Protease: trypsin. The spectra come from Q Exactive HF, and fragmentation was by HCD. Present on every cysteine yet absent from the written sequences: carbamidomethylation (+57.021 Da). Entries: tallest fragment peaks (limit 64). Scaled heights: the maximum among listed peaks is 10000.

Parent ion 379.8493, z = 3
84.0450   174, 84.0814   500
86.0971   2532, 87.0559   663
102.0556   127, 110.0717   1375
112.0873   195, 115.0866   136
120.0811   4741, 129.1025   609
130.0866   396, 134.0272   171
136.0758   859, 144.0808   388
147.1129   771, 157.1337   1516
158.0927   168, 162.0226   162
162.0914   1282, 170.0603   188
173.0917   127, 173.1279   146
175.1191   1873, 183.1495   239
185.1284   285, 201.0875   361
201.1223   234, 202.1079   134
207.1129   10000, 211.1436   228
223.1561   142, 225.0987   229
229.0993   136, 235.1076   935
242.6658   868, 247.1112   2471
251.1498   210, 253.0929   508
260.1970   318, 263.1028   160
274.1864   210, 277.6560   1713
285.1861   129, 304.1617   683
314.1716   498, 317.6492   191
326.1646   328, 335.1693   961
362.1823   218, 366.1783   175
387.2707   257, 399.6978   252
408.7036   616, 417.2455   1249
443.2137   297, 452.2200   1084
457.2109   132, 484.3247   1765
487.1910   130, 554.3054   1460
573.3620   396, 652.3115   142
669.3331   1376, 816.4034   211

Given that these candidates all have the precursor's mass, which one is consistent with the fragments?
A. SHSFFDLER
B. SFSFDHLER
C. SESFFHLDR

Answer B: SFSFDHLER. How many b and y ions match? 4 for A, 11 for B and 1 for C.

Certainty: 0.99
What each peak is:
y1: 175.1191
y2: 304.1617
y3: 417.2455
y4: 554.3054
y4++: 277.6560
y5: 669.3331
y5++: 335.1693
y6: 816.4034
y6++: 408.7036
y7++: 452.2200
b2: 235.1076
y1-NH3: 158.0927
y5-NH3: 652.3115
y5-H2O++: 326.1646
y6-H2O++: 399.6978
y7-H2O++: 443.2137
a2: 207.1129
int HL-CO: 223.1561
int DH-CO: 225.0987
int HL: 251.1498
int DH: 253.0929
int FD: 263.1028
int DHL: 366.1783
int SFDH: 487.1910
imm E-H2O: 84.0450
imm L/I: 86.0971
imm E: 102.0556
imm H: 110.0717
imm R-NH3: 112.0873
imm F: 120.0811